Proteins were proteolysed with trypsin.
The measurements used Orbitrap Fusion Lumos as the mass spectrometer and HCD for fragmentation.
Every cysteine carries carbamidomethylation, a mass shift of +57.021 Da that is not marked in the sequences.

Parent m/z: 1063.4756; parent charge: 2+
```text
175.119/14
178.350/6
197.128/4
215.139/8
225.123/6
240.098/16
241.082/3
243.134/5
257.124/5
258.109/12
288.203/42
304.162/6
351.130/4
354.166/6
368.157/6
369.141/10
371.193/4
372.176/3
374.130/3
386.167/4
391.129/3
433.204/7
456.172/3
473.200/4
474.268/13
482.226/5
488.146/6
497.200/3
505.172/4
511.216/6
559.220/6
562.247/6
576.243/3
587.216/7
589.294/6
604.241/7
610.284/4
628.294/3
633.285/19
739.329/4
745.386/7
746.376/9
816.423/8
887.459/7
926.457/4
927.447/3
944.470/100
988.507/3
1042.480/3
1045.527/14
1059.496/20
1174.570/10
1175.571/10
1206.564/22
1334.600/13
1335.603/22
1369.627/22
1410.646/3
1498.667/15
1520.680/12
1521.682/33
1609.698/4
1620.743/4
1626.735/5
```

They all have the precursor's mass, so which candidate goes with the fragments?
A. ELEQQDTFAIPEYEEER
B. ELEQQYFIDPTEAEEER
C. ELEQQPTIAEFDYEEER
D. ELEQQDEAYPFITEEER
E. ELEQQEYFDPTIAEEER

Candidate E. b and y ion matches: 10 for A, 11 for B, 9 for C, 9 for D and 15 for E.

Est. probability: 90%
Peak identities: 175.12: y1; 304.16: y2; 433.20: y3; 562.25: y4; 633.29: y5; 746.38: y6; 944.47: y8; 1059.50: y9; 1206.56: y10; 1369.63: y11; 1498.67: y12; 1626.74: y13; 243.13: b2; 372.18: b3; 628.29: b5; 926.46: y8-H2O; 927.45: y8-NH3; 1609.70: y13-NH3; 225.12: b2-H2O; 354.17: b3-H2O; 482.23: b4-H2O; 610.28: b5-H2O; 739.33: b6-H2O; 215.14: a2; 240.10: EQ-H2O internal; 257.12: QQ internal; 258.11: EQ internal; 368.16: EQQ-H2O internal; 371.19: LEQ internal; 386.17: EQQ internal